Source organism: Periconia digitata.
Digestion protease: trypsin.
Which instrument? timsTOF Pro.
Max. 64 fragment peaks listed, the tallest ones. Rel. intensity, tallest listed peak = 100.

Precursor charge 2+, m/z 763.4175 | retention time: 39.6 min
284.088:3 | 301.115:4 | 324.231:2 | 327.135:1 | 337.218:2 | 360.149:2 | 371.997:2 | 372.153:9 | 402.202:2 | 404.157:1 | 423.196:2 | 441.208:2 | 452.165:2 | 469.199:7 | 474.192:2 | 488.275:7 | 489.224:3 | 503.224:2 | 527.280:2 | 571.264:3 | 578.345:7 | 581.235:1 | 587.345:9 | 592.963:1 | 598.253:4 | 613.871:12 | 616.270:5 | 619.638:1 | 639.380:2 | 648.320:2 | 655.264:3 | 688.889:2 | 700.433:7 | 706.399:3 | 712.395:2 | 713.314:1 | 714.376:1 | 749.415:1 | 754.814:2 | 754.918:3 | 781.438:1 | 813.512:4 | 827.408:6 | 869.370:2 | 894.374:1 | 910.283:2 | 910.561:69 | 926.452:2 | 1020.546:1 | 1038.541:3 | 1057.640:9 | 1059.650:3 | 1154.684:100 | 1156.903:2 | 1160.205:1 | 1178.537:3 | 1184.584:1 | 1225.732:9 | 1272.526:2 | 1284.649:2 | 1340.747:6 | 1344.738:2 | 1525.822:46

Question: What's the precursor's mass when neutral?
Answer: That works out to 1524.820 Da: (m/z − 1.00728) × 2.

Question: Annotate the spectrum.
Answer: 284.088 b3-NH3, 301.115 b3, 372.153 b4, 441.208 a5, 469.199 b5, 488.275 y4, 587.345 y5, 598.253 b6-H2O, 616.270 b6, 700.433 y6, 706.399 y13(2+), 713.314 b7, 754.918 precursor-NH3(2+), 813.512 y7, 910.561 y8, 1020.546 b10-H2O, 1038.541 b10, 1057.640 y9, 1154.684 y10, 1225.732 y11, 1340.747 y12, 1525.822 precursor

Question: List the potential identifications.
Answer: NADAPFPILVALER, 0.99